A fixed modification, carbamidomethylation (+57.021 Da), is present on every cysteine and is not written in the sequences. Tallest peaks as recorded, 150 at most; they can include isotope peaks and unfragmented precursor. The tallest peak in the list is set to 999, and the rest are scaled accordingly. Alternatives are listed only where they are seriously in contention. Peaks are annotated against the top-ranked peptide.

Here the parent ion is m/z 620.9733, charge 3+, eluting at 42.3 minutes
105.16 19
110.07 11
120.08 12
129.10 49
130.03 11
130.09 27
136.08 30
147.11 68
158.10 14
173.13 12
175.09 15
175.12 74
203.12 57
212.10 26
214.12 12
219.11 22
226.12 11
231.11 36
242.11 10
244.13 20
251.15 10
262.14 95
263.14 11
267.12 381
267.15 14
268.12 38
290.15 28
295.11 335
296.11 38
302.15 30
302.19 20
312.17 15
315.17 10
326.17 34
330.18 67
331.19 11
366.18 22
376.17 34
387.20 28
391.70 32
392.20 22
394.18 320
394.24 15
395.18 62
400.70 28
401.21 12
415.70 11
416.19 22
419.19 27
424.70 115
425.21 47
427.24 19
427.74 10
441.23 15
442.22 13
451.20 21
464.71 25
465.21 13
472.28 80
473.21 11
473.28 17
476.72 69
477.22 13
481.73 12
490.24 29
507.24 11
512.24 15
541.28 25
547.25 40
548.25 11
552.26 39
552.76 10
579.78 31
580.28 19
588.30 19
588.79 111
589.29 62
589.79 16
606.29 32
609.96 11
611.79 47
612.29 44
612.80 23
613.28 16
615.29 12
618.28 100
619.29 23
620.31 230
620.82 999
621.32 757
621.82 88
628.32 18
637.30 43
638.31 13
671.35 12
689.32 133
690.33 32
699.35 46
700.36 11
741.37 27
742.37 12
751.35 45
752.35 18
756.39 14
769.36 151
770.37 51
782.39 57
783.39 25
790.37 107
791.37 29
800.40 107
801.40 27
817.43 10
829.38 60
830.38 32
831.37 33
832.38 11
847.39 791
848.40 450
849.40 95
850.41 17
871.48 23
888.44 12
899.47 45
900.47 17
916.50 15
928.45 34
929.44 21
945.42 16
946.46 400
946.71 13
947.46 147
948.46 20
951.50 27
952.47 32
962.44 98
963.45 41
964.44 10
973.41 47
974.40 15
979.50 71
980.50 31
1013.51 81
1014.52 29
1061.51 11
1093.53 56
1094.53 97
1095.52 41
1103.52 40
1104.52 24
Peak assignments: Imm-F = 120.08, y1 = 175.12, b5-H2O^2 = 262.14, internal TVN = 315.17, y6^2 = 376.17, b8-H2O^2 = 391.70, b8-H2O^2 13C = 392.20, b8^2 = 400.70, b8^2 13C = 401.21, y7-H2O^2 = 415.70, y7-NH3^2 = 416.19, y7^2 = 424.70, y7^2 13C = 425.21, b9-H2O^2 = 441.23, b4 = 442.22, y4-NH3 = 473.21, y8^2 = 481.73, y4 = 490.24, b5 = 541.28, parent-NH3^3 = 615.29, b6 = 628.32, y5 = 637.30, a7 = 671.35, b7 = 699.35, b7 13C = 700.36, y6 = 751.35, y6 13C = 752.35, b8-H2O = 782.39, b8-H2O 13C = 783.39, b8 = 800.40, b8 13C = 801.40, y7-NH3 = 831.37, y7-NH3 13C = 832.38, a9 = 871.48, b9 = 899.47, b9 13C = 900.47, y8-NH3 = 945.42, y8 = 962.44, y8 13C = 963.45, b10 = 1013.51, b10 13C = 1014.52, y9 = 1061.51, b11-NH3 = 1093.53
Candidates:
1. GRNNVSATVNPNFNSNR (almost certain)
Modifications: none | Formula: C75H121N29O27 | Theoretical neutral mass: 1859.8987 Da | Precursor mass error: -0.3 ppm | Matched intensity: 16% | Bonds covered: 11 of 16 | Precursor neutral mass: 1859.898 Da | Stretches of unproven order: G1-N4, N14-N16
Probable co-eluting peptide: M[Oxidation]FVGTAAQEDR (2+, m/z 620.79): y2 = 290.15, b2 = 295.11, b3 = 394.18, y3 = 419.19, b4 = 451.20, y4 = 547.25, y5 = 618.28, y6 = 689.32, y7 = 790.37, y8 = 847.39, y9 = 946.46

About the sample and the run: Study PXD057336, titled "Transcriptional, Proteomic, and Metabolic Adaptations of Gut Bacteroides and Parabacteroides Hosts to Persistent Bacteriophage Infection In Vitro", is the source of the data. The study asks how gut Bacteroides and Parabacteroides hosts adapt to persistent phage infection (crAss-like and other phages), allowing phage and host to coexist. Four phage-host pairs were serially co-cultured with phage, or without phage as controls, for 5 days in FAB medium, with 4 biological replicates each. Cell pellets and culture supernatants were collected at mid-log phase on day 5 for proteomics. Proteins were subjected to digestion with trypsin. Precursors were fragmented using HCD; instrument: Orbitrap Exploris 480.